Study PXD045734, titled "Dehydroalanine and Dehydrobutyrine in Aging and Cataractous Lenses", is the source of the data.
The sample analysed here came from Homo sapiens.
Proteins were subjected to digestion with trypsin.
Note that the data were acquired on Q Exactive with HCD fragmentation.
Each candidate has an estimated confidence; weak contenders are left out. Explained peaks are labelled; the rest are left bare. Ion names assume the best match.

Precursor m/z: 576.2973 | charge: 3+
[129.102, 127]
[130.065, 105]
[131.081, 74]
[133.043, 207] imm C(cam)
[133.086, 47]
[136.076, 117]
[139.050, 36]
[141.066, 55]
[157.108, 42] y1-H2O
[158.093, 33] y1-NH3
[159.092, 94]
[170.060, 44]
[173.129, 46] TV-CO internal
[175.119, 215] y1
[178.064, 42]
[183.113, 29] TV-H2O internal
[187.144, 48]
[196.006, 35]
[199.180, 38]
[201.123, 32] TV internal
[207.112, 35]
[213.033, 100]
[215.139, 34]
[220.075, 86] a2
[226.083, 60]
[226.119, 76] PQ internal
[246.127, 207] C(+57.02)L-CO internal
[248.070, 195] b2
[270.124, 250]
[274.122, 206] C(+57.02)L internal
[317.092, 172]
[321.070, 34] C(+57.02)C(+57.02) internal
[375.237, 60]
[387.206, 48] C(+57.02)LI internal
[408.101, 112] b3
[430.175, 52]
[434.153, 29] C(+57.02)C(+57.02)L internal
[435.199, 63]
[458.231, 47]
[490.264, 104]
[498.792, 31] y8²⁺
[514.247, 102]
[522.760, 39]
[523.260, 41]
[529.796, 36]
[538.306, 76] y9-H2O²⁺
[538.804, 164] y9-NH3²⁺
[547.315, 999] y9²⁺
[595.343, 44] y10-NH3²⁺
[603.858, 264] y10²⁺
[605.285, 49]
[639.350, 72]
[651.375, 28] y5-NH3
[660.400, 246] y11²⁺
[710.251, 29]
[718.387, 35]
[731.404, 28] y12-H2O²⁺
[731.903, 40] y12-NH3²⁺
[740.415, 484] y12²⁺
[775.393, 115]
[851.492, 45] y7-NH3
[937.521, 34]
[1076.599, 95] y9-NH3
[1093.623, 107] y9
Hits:
1) SC(+57.02)C(+57.02)LIPQTVSHRLR: 0.90
Modifications: carbamidomethylation on C2 and carbamidomethylation on C3
Calculated mass: 1725.8767 Da
Precursor error: -3.8 ppm
Backbone bonds with an ion: 6 of 13
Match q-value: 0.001
Source protein: Gamma-crystallin C (CRYGC, P07315)
Protein positions: 78-91
Taxon: Homo sapiens
Neutral mass: 1725.870 Da
Order not shown by the fragments: S1-C2, Q7-L13